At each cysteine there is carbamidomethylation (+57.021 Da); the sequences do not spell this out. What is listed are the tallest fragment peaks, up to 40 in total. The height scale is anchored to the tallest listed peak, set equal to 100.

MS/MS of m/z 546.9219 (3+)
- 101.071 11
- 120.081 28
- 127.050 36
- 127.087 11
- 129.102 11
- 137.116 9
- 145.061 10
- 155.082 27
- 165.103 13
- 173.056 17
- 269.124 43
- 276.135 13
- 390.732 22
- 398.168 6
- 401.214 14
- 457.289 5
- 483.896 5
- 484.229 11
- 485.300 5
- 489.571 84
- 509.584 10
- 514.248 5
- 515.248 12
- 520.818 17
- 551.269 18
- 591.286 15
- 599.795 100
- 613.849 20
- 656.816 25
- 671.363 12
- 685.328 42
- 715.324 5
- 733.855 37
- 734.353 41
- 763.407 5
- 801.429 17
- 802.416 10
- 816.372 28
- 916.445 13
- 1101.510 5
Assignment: GDPGNPGQDSQERGPK
Estimated probability: 99%
Elemental formula: C65H103N23O27
Theoretical neutral mass: 1637.7394 Da
Error: +2.7 ppm
Intensity explained: 63%
Protein match: Collagen alpha-3(VI) chain (COL6A3, P12111)
Observed mass: 1637.744 Da
Residues whose order the peaks leave open: G1-D2, G7-Q8, S10-E12, R13-K16
Peak annotations:
Imm-Q: 101.07
y1-H2O: 129.10
a2: 145.06
b2: 173.06
PGN internal: 269.12
PGQD internal: 398.17
y7++: 401.21
y4: 457.29
y14+++: 489.57
y9-NH3++: 514.25
y10++: 551.27
y11-NH3++: 591.29
y11++: 599.80
y12++: 656.82
y13++: 685.33
y14++: 733.86
y14++ iso1: 734.35
y7: 801.43
y8: 916.45

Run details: Sample species: Homo sapiens. Experimental condition: material: cultured cells; method: SILAC triplex (light, medium, heavy), Q Exactive HCD DDA; mixed cell types: embryonic stem cells, embryonic stem cell-derived MSC, bone marrow-derived MSC; extract: nuclear protein fraction; fraction: 2. Enzyme: trypsin. Fragmentation was done with HCD.